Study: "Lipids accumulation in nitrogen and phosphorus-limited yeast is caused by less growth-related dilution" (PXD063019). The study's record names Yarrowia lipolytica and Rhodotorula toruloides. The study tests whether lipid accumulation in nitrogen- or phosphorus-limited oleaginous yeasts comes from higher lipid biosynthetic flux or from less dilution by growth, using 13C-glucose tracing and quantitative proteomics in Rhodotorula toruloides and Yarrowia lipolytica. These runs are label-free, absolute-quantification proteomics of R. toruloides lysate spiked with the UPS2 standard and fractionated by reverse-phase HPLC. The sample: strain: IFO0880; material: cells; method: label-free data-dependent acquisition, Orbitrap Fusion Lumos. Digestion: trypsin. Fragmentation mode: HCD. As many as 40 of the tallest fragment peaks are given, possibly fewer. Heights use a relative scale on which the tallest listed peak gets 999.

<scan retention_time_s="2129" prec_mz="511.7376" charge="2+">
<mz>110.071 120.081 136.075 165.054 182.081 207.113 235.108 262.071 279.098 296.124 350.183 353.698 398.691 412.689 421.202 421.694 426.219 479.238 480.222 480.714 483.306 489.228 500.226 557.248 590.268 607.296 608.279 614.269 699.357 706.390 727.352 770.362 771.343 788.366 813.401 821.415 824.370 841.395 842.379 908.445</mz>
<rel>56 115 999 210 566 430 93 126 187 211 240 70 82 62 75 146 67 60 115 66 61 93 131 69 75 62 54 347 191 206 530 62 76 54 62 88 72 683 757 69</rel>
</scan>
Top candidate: SFQHGGINY - 99%
Chemical formula: C46H63N13O14
Calculated monoisotopic mass: 1021.4617 Da
Cleavages seen: 6 of 8
Observed mass: 1021.461 Da
Peptide ends: one end was not made by the enzyme
Peak identities:
immonium Y	136.075
b8	841.395
y1	182.081
b7	727.352
a2	207.113
b6	614.269
y2	296.124
a7	699.357
y2-NH3	279.098
b4	500.226
immonium F	120.081
b2	235.108
y7-NH3	771.343
b8²⁺	421.202
b8-NH3	824.370
b5	557.248
b8-NH3²⁺	412.689
a8	813.401
immonium H	110.071
y7	788.366